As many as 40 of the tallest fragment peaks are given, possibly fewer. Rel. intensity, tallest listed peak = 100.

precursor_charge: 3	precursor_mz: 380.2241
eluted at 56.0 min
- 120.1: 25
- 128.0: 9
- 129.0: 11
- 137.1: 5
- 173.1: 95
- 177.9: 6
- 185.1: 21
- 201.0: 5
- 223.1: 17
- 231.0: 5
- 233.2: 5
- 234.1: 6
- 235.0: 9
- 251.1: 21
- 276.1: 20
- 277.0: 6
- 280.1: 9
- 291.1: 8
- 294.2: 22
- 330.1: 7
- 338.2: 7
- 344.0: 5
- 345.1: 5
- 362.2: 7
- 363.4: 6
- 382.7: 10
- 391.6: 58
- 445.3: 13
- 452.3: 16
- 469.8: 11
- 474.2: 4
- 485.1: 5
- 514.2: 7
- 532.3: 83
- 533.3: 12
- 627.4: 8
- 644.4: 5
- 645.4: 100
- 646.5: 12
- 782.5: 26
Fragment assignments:
* 120.1 = immonium F
* 173.1 = a2
* 185.1 = y1
* 201.0 = b2
* 223.1 = y3^2
* 280.1 = y2-H2O
* 382.7 = y6-H2O^2
* 391.6 = y6^2
* 445.3 = y3
* 469.8 = y8^2
* 514.2 = y4-H2O
* 532.3 = y4
* 533.3 = y4 13C
* 627.4 = y5-H2O
* 645.4 = y5
* 646.5 = y5 13C
* 782.5 = y6
Suggested sequence: SLGVHLSFIR(+10.01) (0.99)
Error: -2.6 ppm
Intensity explained: 72%
Backbone bonds with an ion: 6 of 9

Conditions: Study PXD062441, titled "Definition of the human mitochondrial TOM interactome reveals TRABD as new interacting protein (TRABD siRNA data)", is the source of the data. Species: Homo sapiens. SILAC-labelled HEK293 Flp-In T-REx cells, siRNA knockdown for 72 h, equal lysate amounts mixed, urea lysis, reduction/alkylation, tryptic in-solution digestion; Vanquish Neo UHPLC coupled to Orbitrap Ascend Tribrid. Sample conditions: strain: HEK293 Flp-In T-REx; material: whole cell lysate; medium: SILAC DMEM high glucose with 10% dialyzed FBS; time: 72 h after siRNA transfection; silac mix: TRABD siRNA versus non-targeting siRNA. Protease for the digest: trypsin. Spectra were acquired by HCD fragmentation; the instrument was Orbitrap Ascend. The fragment scans are low resolution (about ±0.5 m/z).